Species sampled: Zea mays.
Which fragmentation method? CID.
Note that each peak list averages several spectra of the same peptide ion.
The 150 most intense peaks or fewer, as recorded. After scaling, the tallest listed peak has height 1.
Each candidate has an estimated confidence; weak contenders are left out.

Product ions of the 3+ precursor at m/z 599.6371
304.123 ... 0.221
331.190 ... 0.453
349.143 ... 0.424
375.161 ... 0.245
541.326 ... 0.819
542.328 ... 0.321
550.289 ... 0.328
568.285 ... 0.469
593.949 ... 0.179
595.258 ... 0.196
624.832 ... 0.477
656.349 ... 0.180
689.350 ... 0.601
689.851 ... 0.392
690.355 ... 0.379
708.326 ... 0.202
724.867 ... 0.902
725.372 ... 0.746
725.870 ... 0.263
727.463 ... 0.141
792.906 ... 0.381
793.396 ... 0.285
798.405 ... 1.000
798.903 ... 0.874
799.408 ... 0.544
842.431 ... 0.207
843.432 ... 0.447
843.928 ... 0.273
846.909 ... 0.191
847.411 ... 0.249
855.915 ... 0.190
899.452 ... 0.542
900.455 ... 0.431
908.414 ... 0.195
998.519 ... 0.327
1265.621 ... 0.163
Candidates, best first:
- SNFAELHVGWDPLPSK (0.99)
Modified residues: none
Calculated mass: 1795.8893 Da
Bond coverage: 11 of 15
Ion assignments: 331.190 (y3) | 349.143 (b3) | 541.326 (y5) | 542.328 (y5 isotope) | 568.285 (y10^2) | 593.949 (precursor-17^3) | 624.832 (y11^2) | 656.349 (y6) | 689.350 (y12^2) | 689.851 (y12^2 isotope) | 690.355 (y12^2 2nd isotope) | 724.867 (y13^2) | 725.372 (y13^2 isotope) | 725.870 (y13^2 2nd isotope) | 798.405 (y14^2) | 798.903 (y14^2 isotope) | 799.408 (y14^2 2nd isotope) | 842.431 (y7) | 846.909 (y15-17^2) | 847.411 (y15-17^2 isotope) | 899.452 (y8) | 900.455 (y8 isotope) | 998.519 (y9)